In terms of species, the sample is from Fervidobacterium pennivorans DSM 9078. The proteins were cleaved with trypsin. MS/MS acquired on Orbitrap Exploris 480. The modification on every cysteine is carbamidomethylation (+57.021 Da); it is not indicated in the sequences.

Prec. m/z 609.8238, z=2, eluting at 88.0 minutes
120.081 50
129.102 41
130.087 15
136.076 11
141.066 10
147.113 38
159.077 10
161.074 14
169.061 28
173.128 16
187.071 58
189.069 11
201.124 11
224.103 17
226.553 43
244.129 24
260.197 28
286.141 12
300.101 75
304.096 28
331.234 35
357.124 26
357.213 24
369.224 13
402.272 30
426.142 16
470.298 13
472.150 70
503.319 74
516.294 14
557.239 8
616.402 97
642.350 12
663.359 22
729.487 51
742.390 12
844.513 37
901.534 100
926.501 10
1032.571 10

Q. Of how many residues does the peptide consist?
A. 12 residues in total.

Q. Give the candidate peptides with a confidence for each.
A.
1) EGMGN[Deamidated]IITAALK | very high

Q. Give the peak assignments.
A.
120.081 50 none
129.102 41 y1-H2O
130.087 15 y1-NH3
136.076 11 none
141.066 10 none
147.113 38 y1
159.077 10 a2
161.074 14 int(GM-CO)
169.061 28 b2-H2O
173.128 16 none
187.071 58 b2
189.069 11 int(GM)
201.124 11 none
224.103 17 none
226.553 43 none
244.129 24 int(TAA)
260.197 28 y2
286.141 12 int(GN[Deamidated]I)
300.101 75 b3-H2O
304.096 28 int(MGN[Deamidated])
331.234 35 y3
357.124 26 b4-H2O
357.213 24 int(ITAA)
369.224 13 none
402.272 30 y4
426.142 16 none
470.298 13 none
472.150 70 b5-H2O
503.319 74 y5
516.294 14 none
557.239 8 none
616.402 97 y6
642.350 12 none
663.359 22 none
729.487 51 y7
742.390 12 none
844.513 37 y8
901.534 100 y9
926.501 10 none
1032.571 10 y10

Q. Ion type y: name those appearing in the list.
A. y1, y2, y3, y4, y5, y6, y7, y8, y9 and y10.